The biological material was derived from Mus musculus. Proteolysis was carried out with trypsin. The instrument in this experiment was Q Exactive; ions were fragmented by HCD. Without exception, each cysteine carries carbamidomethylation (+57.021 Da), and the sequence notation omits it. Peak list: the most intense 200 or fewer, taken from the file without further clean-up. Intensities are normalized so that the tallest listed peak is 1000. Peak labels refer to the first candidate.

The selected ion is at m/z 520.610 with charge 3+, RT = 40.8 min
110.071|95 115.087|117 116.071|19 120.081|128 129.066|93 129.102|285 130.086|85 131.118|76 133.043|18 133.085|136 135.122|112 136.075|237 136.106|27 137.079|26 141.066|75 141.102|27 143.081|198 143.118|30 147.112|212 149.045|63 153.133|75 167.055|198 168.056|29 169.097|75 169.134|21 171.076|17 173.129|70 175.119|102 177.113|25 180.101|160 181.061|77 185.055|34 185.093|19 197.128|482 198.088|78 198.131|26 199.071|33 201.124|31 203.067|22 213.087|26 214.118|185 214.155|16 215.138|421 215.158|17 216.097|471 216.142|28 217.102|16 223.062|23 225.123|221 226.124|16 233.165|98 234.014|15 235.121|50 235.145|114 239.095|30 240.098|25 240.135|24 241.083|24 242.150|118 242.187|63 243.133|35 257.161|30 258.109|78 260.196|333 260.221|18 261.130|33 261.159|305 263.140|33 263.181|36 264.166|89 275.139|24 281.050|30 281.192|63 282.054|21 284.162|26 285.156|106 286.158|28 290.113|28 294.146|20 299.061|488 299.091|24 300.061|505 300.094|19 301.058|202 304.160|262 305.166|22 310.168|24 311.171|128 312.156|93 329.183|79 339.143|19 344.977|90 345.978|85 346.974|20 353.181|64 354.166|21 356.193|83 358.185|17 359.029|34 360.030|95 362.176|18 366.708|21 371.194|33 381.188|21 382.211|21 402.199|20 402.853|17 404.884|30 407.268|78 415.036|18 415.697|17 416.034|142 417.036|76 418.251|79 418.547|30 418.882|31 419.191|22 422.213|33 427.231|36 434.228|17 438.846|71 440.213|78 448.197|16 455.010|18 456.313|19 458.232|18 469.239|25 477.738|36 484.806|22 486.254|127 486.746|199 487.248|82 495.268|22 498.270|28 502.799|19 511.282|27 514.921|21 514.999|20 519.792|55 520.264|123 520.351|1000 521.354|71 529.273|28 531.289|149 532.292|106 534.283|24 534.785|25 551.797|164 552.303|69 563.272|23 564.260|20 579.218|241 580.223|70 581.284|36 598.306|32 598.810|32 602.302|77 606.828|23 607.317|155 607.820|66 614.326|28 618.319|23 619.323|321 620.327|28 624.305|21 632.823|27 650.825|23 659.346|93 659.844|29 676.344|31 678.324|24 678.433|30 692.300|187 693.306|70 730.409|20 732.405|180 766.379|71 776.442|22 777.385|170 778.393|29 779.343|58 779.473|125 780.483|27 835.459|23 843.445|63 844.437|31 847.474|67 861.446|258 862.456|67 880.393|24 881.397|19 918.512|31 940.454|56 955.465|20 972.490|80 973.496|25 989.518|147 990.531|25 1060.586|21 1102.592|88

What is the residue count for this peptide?
13 residues long.

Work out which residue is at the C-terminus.
K, that is, lysine.

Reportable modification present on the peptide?
Yes. Modification list: a heavy SILAC label on K13.

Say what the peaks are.
y1: 153.13
y2: 281.19
y3: 418.25
y5: 619.32
y5++: 310.17
y6: 732.41
y6++: 366.71
y7: 861.45
y8: 989.52
y9: 1102.59
y9++: 551.80
y11++: 659.35
b2: 243.13
b4: 458.23
y1-H2O: 135.12
y1-NH3: 136.11
y2-H2O: 263.18
y2-NH3: 264.17
y5-NH3: 602.30
y7-H2O: 843.45
y7-NH3: 844.44
y8-NH3: 972.49
y8-H2O++: 486.25
y8-NH3++: 486.75
y10-H2O++: 606.83
y10-NH3++: 607.32
y11-NH3++: 650.83
b2-H2O: 225.12
b3-H2O: 312.16
b4-H2O: 440.21
a2: 215.14
int(LSQ-H2O): 311.17
int(LSQ): 329.18
int(SNH): 339.14
int(LQE-H2O): 353.18
int(LQE): 371.19
imm(H): 110.07
a2 iso1: 216.14
b2-H2O iso1: 226.12
y8-NH3++ iso1: 487.25
y9++ iso1: 552.30
y10-NH3++ iso1: 607.82
y5 iso1: 620.33
y11++ iso1: 659.84
y7 iso1: 862.46
y8-NH3 iso1: 973.50

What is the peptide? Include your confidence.
ELSQLQELSNHQK[+6.0201] (0.99)

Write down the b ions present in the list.
b2 and b4.

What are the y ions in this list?
y1, y2, y3, y5, y6, y7, y8, y9 and y11.